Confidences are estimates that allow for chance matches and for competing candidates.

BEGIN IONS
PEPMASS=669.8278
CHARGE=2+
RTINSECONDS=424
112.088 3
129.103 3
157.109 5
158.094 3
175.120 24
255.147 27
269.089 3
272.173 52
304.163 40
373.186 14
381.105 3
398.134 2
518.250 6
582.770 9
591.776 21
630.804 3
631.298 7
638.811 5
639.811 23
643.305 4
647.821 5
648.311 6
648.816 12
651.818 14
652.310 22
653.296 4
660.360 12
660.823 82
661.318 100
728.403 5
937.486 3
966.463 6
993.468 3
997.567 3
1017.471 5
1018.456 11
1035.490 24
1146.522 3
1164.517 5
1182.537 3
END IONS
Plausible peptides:
1. RTDYERVDER [99%]
Monoisotopic mass: 1337.6324 Da | Matched intensity: 62% | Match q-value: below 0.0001 | Source protein: Metallo-beta-lactamase super protein (DEACI_0683, A0A8S0WLJ8) | Organism: Acididesulfobacillus acetoxydans | Residues whose order the peaks leave open: T2-D3, Y4-R6, V7-D8
Identified fragments: 661.32 parent-NH3++ | 660.82 parent-H2O++ | 304.16 y2 | 175.12 y1 | 1035.49 b8 | 591.78 y9++ | 373.19 b3 | 1018.46 b8-NH3 | 582.77 b9++ | 966.46 y7 | 518.25 y4 | 1017.47 b8-H2O | 1164.52 b9 | 157.11 y1-H2O | 158.09 y1-NH3 | 1146.52 b9-H2O | 1182.54 y9 | 112.09 imm R-NH3

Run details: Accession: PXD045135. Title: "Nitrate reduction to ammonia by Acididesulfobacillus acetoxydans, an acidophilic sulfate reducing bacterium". The sample was taken from Acididesulfobacillus acetoxydans. Conditions of this sample: strain: DSM 29876; material: cells; medium: anoxic basal medium with glycerol and yeast extract; time: mid-exponential phase; treatment: sulfate as electron acceptor (20 mM sulfate). Proteins were proteolysed with trypsin. Instrument: Orbitrap Exploris 480, HCD.